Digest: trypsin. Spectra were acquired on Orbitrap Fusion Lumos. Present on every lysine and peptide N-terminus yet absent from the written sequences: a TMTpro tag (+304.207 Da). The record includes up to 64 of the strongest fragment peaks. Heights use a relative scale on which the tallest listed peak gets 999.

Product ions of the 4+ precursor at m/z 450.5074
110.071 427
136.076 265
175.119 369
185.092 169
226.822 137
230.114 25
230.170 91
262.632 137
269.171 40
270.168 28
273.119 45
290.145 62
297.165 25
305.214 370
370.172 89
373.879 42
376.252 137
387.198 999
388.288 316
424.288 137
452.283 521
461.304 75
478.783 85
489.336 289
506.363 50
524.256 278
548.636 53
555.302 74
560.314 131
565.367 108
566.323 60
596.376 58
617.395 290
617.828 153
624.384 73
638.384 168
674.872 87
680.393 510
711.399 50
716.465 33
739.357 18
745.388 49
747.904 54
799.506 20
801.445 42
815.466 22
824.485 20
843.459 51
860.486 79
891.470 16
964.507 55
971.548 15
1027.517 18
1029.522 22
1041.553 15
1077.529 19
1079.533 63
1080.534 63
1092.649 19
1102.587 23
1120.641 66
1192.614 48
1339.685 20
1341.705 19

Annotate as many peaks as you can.
y1 175.12, y2 290.15, y3 387.20, y4 524.26, y4++ 262.63, y5++ 478.78, y6++ 560.31, y6+++ 373.88, y7++ 617.83, b1 452.28, b2 565.37, b3 680.39, b4 843.46, b5++ 638.38, y2-NH3 273.12, y3-NH3 370.17, y6-NH3 1102.59, a1 424.29, a4 815.47, int YK 596.38, int DYK 711.40, int IDYK 824.49, immonium H 110.07, immonium Y 136.08, tag ion 305.21

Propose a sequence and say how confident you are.
FIDYKHPDR (99%)

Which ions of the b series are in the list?
b1, b2, b3, b4 and b5.

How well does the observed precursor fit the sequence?
That is an error of -1.0 ppm, since the calculated m/z is 450.5079.

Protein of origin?
YkuD domain-containing protein (Bd1176, Q6MNR2), residues 461 to 469.

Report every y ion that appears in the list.
y1, y2, y3, y4, y5, y6 and y7.